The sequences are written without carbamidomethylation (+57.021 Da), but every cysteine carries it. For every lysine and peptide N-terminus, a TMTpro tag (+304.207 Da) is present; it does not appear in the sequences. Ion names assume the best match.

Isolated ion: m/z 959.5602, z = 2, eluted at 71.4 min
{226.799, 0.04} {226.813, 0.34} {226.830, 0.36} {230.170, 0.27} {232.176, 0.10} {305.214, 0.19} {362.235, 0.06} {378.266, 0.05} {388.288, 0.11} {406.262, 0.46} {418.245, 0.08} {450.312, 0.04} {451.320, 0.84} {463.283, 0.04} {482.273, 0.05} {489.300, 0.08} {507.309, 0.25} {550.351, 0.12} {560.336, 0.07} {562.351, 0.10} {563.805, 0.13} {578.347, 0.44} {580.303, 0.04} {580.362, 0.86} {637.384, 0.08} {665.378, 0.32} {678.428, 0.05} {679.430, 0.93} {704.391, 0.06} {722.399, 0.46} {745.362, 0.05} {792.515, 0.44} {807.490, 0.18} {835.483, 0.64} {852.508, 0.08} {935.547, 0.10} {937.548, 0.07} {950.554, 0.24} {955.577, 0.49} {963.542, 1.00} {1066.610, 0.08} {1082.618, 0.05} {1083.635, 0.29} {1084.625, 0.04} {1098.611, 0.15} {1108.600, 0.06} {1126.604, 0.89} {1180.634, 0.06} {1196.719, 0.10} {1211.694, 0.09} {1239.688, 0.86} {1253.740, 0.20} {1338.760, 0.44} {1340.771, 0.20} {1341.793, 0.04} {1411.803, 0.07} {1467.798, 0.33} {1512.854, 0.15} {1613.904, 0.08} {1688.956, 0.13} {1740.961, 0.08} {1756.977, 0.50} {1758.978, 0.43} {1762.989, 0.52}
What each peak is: y1 +K 451.320, y2 +E 580.362, y3 +V 679.430, y4 +I 792.515, y5 +Y 955.577, y6 +Q 1083.635, y7 +L 1196.719, y8 +G 1253.740, y9 +S 1340.771, y10 +A 1411.803, y11 +T 1512.854, b1 +T 406.262, b2 +T 507.309, b3 +A 578.347, b4 +S 665.378, b5 +G 722.399, b6 +L 835.483, b7 +Q 963.542, b8 +Y 1126.604, b9 +I 1239.688, b10 +V 1338.760, b11 +E 1467.798, y2-H2O 562.351, y6-NH3 1066.610, b2-H2O 489.300, b3-H2O 560.336, b5-H2O 704.391, b8-H2O 1108.600, a1 378.266, a3 550.351, a4 637.384, a6 807.490, a7 935.547, a8 1098.611, a9 1211.694, precursor-H2O^2 950.554, cleaved tag 305.214
Ranking:
#1 TTASGLQYIVEK (almost certain, 99%)
Modified residues: only the fixed ones; Formula: C74[13C]14H146N16[15N]4O26; Calculated mass: 1917.1068 Da; Share of listed intensity explained: 76%; Bond coverage: 11 of 11; From protein: Peptidyl-prolyl cis-trans isomerase (fkpA, Q6MK44); Position in protein: 117-128; Taxon: Bdellovibrio bacteriovorus; Precursor neutral mass: 1917.106 Da

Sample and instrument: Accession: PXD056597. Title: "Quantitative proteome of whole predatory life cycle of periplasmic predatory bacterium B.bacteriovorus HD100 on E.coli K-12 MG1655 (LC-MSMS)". The sample derives from Bdellovibrio bacteriovorus HD100. Sample conditions: strain: HD100 and K-12 MG1655; material: cell pellet; genotype: wild type; medium: Ca/HEPES buffer. The digesting enzyme was trypsin. Measurements were performed with Orbitrap Fusion Lumos as the instrument.